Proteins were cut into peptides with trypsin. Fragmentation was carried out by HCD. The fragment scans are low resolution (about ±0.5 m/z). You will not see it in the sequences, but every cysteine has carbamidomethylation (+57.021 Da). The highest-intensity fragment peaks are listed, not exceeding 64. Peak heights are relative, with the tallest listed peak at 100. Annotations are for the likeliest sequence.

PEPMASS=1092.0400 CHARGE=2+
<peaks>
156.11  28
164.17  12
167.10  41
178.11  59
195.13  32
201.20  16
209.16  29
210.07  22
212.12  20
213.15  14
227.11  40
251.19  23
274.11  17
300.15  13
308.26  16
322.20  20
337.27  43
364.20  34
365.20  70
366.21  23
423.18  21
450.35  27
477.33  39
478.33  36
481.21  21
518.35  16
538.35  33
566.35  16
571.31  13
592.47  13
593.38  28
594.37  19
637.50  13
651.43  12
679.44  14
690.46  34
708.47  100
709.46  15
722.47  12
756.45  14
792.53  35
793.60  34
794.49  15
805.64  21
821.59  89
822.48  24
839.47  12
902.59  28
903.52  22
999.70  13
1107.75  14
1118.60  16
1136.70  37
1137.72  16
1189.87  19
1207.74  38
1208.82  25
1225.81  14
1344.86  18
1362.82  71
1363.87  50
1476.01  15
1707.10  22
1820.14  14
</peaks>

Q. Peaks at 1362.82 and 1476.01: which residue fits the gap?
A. gap=113.19; residue=leucine or isoleucine (L/I); residue mass=113.08

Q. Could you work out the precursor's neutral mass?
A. 2182.065 Da [(m/z − 1.00728) × 2].

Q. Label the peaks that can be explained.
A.
156.11: y1
209.16: y2-H2O
227.11: y2
337.27: a4
364.20: y3
365.20: b4
366.21: b4 iso1
450.35: a5
477.33: y4
592.47: y5
593.38: b6
679.44: y6
690.46: b7-H2O
708.47: b7
709.46: b7 iso1
792.53: y7
821.59: b8
822.48: b8 iso1
1107.75: y10
1189.87: b12
1362.82: y13
1363.87: y13 iso1
1476.01: y14
1707.10: b17
1820.14: b18

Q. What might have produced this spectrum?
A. AVGHLDDLPGTLSDLSDLHAH
Chance of being right: 99%

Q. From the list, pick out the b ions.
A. b4, b6, b7, b8, b12, b17 and b18.